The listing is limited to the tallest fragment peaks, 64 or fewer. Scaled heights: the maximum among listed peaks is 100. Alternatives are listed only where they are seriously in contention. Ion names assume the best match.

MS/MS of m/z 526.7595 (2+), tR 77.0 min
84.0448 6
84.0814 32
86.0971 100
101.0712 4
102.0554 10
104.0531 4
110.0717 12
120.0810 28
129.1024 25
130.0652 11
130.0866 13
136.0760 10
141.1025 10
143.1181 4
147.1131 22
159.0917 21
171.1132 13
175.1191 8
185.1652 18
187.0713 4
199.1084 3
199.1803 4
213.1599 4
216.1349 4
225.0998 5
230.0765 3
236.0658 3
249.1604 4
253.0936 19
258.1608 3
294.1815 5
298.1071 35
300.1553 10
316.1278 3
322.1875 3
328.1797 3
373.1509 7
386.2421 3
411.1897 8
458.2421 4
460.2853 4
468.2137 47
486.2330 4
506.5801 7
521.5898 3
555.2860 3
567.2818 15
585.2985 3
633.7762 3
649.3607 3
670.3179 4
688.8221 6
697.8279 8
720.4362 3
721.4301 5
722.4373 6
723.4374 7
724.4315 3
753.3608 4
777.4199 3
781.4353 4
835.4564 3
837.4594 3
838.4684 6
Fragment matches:
Imm-E-H2O	84.0448
Imm-K-NH3	84.0814
Imm-L/I	86.0971
Imm-E	102.0554
y1-H2O	129.1024
y1-NH3	130.0866
a2	143.1181
y1	147.1131
Imm-W	159.0917
b2	171.1132
int. GE	187.0713
y2	298.1071
b3	300.1553
int. EW	316.1278
int. GEW	373.1509
y3	411.1897
a4	458.2421
y4	468.2137
b4	486.2330
y5	567.2818
b5	585.2985
y6	753.3608
Rank 1: LGEWVGLC(triox)K
Certainty: 0.90
Modifications: trioxidation on C8 | Monoisotopic mass: 1051.5008 Da | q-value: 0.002 | Protein: Small ribosomal subunit protein eS12 (RPS12, P25398) | Location: 85-93 | Neutral mass: 1051.504 Da

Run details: Sample source (organism): Homo sapiens. The sample: material: anti-Flag immunoprecipitate from whole-cell lysate; extract: Flag affinity pull-down, SDS-PAGE gel bands. Protein cleavage by trypsin. Fragmentation: HCD; instrument: Q Exactive HF.